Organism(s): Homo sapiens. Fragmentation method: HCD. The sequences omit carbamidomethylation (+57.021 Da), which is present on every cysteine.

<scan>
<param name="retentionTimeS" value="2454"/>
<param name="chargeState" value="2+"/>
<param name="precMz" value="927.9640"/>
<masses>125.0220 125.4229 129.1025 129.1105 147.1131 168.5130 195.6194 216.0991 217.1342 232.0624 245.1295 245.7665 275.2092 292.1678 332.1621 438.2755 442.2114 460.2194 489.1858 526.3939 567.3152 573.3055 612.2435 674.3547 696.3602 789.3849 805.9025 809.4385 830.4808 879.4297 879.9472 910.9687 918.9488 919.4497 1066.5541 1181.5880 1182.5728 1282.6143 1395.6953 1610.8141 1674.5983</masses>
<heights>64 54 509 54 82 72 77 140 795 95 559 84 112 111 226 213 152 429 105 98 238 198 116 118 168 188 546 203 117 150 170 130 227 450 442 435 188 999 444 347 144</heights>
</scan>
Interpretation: PFSQLTDQELEEYKK
Match probability: 99%
Mods: none; Elemental formula: C83H127N19O29; Theoretical neutral mass: 1853.9047 Da; Bonds covered: 13 of 14; Neutral mass: 1853.913 Da; Stretches of unproven order: Q8-E9
Peak assignments:
129.1025	y1-H2O+
147.1131	y1+
216.0991	int(SQ)
217.1342	a2+
245.1295	b2+
275.2092	y2+
292.1678	int(YK)
332.1621	b3+
438.2755	y3+
442.2114	b4-H2O+
460.2194	b4+
567.3152	y4+
573.3055	b5+
674.3547	b6+
696.3602	y5+
789.3849	b7+
805.9025	y13++
809.4385	y6+
879.4297	y14++
918.9488	precursor-H2O++
919.4497	precursor-NH3++
1066.5541	y8+
1181.5880	y9+
1282.6143	y10+
1395.6953	y11+
1610.8141	y13+